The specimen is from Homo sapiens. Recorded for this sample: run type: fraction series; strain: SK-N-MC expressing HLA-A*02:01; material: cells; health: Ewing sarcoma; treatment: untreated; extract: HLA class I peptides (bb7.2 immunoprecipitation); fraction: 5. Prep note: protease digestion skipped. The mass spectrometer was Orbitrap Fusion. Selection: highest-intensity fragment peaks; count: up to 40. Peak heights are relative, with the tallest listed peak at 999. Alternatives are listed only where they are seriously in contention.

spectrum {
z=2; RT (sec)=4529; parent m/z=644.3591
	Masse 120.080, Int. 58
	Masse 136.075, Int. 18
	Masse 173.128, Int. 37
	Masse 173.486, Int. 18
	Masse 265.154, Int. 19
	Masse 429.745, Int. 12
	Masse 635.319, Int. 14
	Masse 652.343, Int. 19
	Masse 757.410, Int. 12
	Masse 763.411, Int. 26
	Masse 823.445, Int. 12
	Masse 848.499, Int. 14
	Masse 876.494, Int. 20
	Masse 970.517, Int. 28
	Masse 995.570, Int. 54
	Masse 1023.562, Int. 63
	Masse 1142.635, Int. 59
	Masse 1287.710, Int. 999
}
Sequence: SIYRDKLFFV, probability 90%
PTMs: none; Calculated mass: 1286.7023 Da; Intensity explained: 90%; Bonds covered: 4 of 9; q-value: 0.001; Protein: AP-3 complex subunit mu-1 (AP3M1, Q9Y2T2); Residues the ladder does not order: S1-D5, F9-V10
What each peak is: y2+ at 265.15, b5+ at 635.32, b6+ at 763.41, b7+ at 876.49, b8+ at 1023.56, b7-H2O++ at 429.75, a2+ at 173.13, a7+ at 848.50, a8+ at 995.57, p+ at 1287.71, immonium F at 120.08, immonium Y at 136.08